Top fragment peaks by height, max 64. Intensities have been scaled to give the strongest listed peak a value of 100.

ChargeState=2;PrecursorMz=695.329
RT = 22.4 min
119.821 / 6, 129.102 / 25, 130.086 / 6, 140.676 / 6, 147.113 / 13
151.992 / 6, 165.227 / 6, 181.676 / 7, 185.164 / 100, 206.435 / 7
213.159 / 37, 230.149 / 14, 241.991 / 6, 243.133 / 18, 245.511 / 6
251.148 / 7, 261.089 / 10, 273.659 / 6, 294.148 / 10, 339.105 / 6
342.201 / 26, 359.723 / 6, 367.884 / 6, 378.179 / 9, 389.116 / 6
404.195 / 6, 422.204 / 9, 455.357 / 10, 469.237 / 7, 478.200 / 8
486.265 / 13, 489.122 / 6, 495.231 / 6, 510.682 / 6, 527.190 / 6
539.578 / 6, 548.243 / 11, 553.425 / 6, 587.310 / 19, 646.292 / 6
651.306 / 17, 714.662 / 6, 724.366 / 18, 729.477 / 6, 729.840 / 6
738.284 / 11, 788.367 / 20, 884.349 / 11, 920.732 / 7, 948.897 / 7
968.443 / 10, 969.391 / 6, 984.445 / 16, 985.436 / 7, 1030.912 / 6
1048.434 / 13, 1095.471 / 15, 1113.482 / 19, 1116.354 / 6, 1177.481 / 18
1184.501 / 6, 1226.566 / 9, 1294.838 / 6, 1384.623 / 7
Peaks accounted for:
| m/z | ion |
|---|---|
| 147.113 | y1 |
| 294.148 | y2 |
| 422.204 | y3 |
| 651.306 | y5 |
| 788.367 | y6 |
| 1048.434 | y8 |
| 1177.481 | y9 |
| 213.159 | b2 |
| 342.201 | b3 |
| 968.443 | b8 |
| 129.102 | y1-H2O |
| 130.086 | y1-NH3 |
| 230.149 | y2-CH4SO |
| 404.195 | y3-H2O |
| 486.265 | y4-CH4SO |
| 587.310 | y5-CH4SO |
| 724.366 | y6-CH4SO |
| 984.445 | y8-CH4SO |
| 185.164 | a2 |
| 495.231 | internal HTQQ |
| 527.190 | internal EMEH |
Proposed peptides:
1) VLEMEHTQQM[Oxidation]K (99%)
Modifications: oxidation on M10
Formula: C57H96N16O20S2
Explained intensity: 55%
Bonds covered: 7 of 10
From protein: Dysbindin (DTNBP1, Q96EV8)
Protein's organism: Homo sapiens
Residues whose order the peaks leave open: V1-L2, M4-E5, T7-Q8

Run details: Species sampled: Homo sapiens. Sample details: clinical group: histologically normal; time: adult; material: B cells; extract: basic reversed-phase peptide fractionation; method: basic reversed-phase fractionation, LTQ Orbitrap Elite; fraction: 04. Protease: trypsin. Acquired with HCD fragmentation.